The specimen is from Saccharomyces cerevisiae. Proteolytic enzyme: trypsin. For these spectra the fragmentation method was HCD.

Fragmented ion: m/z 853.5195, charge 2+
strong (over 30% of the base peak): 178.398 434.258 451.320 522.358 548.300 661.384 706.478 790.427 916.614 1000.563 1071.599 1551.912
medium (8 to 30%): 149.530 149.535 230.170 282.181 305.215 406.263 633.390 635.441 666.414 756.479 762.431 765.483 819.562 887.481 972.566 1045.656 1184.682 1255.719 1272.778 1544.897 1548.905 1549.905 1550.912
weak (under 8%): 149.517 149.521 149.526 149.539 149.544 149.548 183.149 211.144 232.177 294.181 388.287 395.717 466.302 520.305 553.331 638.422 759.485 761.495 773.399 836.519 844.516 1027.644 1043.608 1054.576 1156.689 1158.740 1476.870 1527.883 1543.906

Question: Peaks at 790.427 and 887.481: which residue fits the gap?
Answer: The interval measures 97.054 and matches proline (P), residue mass 97.053.

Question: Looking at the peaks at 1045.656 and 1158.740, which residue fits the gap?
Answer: The gap amounts to 113.084; the matching residue is leucine or isoleucine (L/I) at residue mass 113.084.

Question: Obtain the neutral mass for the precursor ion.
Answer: 1705.024 Da, where the mass equals 2 times (m/z − 1.00728).

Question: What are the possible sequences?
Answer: [TMTpro]-ENIEPLAIAK[TMTpro]
Probability: 99%
Alternative assignments: -

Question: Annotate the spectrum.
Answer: int PL-CO = 183.149; int PL = 211.144; int PLA = 282.181; cleaved tag = 305.215; a1 = 406.263; b1 = 434.258; y1 = 451.320; int PLAIA = 466.302; a2 = 520.305; y2 = 522.358; b2 = 548.300; a3 = 633.390; y3 = 635.441; b3 = 661.384; y4 = 706.478; a4 = 762.431; b4-NH3 = 773.399; b4 = 790.427; y5 = 819.562; precursor-H2O++ = 844.516; b5 = 887.481; y6 = 916.614; a6 = 972.566; b6 = 1000.563; y7-H2O = 1027.644; a7 = 1043.608; y7 = 1045.656; b7-NH3 = 1054.576; b7 = 1071.599; a8 = 1156.689; y8 = 1158.740; b8 = 1184.682; b9 = 1255.719; y9 = 1272.778

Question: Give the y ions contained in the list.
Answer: y1, y2, y3, y4, y5, y6, y7, y8 and y9.